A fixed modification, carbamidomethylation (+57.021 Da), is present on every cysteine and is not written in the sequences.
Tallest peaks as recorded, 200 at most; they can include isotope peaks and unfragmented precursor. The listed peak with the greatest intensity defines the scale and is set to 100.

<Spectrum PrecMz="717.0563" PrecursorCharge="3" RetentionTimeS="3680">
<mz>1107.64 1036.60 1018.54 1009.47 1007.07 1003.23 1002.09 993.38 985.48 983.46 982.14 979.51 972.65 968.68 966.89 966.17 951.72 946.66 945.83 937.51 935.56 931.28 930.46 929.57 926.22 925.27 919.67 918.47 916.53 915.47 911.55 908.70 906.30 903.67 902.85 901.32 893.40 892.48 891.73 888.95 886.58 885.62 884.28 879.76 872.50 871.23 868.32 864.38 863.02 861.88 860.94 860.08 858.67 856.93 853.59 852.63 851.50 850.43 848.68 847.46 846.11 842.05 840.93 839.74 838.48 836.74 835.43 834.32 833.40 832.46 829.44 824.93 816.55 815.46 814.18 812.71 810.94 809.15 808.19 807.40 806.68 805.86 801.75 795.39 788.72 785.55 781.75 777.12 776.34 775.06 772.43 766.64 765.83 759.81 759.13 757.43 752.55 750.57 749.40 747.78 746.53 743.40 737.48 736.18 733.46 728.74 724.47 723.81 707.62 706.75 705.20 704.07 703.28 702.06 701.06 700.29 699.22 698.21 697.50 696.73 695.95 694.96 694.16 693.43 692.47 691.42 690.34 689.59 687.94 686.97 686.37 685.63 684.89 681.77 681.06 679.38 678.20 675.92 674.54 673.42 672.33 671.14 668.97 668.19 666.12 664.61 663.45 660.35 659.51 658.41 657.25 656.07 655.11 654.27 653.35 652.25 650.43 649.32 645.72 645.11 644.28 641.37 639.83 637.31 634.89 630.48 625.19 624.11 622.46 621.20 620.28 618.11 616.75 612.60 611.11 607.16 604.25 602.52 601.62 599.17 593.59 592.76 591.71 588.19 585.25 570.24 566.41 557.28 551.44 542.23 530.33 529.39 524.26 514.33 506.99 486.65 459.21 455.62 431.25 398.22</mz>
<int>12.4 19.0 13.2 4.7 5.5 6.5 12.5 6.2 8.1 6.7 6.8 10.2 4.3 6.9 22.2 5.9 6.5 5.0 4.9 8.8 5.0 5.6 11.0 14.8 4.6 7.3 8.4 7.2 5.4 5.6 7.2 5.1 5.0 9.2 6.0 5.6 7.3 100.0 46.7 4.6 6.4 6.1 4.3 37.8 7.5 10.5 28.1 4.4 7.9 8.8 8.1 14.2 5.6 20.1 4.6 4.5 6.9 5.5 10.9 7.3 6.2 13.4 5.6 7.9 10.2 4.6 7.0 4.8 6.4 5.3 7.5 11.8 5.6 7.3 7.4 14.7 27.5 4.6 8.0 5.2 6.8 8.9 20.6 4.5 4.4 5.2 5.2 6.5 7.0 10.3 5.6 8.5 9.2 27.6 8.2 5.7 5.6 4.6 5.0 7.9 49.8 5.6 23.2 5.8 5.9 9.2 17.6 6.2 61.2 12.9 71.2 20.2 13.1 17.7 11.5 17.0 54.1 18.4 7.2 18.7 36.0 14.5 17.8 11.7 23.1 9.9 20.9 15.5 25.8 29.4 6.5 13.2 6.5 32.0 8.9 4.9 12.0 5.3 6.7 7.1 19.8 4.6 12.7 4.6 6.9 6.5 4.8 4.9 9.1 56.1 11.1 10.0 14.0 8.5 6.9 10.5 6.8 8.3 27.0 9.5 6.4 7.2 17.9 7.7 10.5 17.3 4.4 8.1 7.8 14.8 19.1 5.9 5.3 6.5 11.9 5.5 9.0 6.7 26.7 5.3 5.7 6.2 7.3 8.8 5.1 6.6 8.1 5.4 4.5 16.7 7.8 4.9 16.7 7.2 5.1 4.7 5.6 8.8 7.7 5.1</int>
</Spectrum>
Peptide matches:
  SVVMGTKDTVTTGLTGAVNVAK [very high]
PTMs: none; Elemental formula: C91H161N25O32S; Monoisotopic mass: 2148.1460 Da; Bond coverage: 6 of 21; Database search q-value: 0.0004; Protein match: Perilipin-4 (Plin4, O88492); Organism: Mus musculus
Peak annotations: 658.41 (y7) | 746.53 (b15^2) | 695.95 (b14^2) | 759.81 (y8) | 601.62 (y6) | 966.89 (b20^2) | 611.11 (b12^2) | 775.06 (b16^2) | 659.51 (y7 iso1) | 919.67 (b9) | 602.52 (y6 iso1)

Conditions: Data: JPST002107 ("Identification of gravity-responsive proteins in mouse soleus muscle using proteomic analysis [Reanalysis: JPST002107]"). The biological source of the sample is Mus musculus. Sample conditions: strain: C57BL/6J; material: soleus muscle; treatment: hypergravity. Proteins were subjected to digestion with trypsin. MS/MS acquired on LTQ Orbitrap Elite. MS2 resolution: low (0.5 m/z tolerance).